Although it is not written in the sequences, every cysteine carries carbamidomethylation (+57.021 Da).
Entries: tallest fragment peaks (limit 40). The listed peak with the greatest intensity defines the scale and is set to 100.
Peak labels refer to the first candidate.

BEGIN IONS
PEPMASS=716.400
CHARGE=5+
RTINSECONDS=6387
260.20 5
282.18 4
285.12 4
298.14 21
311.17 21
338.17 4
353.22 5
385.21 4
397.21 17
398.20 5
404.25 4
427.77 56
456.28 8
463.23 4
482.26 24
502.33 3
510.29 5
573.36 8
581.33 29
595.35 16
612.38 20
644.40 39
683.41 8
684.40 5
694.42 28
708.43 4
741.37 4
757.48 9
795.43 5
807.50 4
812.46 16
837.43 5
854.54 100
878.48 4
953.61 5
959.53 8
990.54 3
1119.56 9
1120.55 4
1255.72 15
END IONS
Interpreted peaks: 260.20 [y2]; 282.18 [internal PIA]; 298.14 [internal PEA]; 311.17 [internal NPV]; 353.22 [internal PIAA]; 385.21 [internal STVP]; 397.21 [internal PEAV]; 398.20 [internal SNPV]; 427.77 [y8^2]; 456.28 [b4]; 502.33 [y4]; 573.36 [y5]; 581.33 [internal PEAVIA]; 595.35 [b6-17]; 612.38 [b6]; 644.40 [y6]; 683.41 [b7]; 757.48 [y7]; 795.43 [b8-17]; 812.46 [b8]; 854.54 [y8]; 953.61 [y9]; 959.53 [b9]; 1119.56 [b10]; 1255.72 [y12]
ID: TLIQGVAEFCPEAVIAIISNPVNSTVPIAAEILK - very likely
Explained intensity: 81%
Cleavages seen: 14 of 33
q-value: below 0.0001
From protein: malate dehydrogenase (PTTT1_LOCUS33336, A0A8J9SQU9)
Position in protein: 62-95
Measured neutral mass: 3576.964 Da
Residues the ladder does not order: T1-Q4, G5-V6, P11-V22, N23-T25, E31-I32, L33-K34

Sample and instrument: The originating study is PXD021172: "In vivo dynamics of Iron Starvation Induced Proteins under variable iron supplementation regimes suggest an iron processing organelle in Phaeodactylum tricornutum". The biological source of the sample is Phaeodactylum tricornutum. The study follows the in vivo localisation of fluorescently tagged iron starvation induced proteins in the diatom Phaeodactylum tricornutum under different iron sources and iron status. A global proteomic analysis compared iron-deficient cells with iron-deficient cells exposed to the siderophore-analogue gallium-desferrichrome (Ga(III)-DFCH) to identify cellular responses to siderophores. Conditions of this sample: material: cells. Digested with trypsin. Spectra were acquired on Q Exactive Plus.